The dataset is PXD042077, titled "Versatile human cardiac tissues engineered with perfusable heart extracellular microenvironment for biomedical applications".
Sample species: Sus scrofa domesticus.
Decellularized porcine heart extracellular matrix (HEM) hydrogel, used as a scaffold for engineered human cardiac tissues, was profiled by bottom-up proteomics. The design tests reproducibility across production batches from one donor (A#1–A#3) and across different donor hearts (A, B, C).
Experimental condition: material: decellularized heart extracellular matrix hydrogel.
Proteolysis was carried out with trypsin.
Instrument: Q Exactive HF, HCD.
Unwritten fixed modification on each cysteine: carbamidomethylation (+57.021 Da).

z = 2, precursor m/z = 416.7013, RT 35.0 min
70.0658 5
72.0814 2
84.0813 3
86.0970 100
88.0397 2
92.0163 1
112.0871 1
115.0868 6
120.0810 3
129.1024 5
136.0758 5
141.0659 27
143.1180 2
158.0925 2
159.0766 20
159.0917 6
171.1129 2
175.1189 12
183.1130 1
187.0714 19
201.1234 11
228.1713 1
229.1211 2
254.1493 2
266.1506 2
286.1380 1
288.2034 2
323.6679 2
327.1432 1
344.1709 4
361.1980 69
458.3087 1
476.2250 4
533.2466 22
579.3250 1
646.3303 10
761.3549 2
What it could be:
1. ADLGDWR 0.99
Modified residues: none | Theoretical neutral mass: 831.3875 Da | Share of listed intensity explained: 78% | Bond coverage: 6 of 6 | Precursor neutral mass: 831.388 Da
Fragment assignments: 86.0970 Imm-L/I; 361.1980 y2; 533.2466 y4; 159.0766 a2; 187.0714 b2; 175.1189 y1; 646.3303 y5; 159.0917 Imm-W; 476.2250 y3; 344.1709 y2-17; 761.3549 y6; 158.0925 y1-17; 88.0397 Imm-D; 171.1129 internal LG; 323.6679 y5^2; 143.1180 internal LG-28; 112.0871 Imm-R-17; 286.1380 internal DLG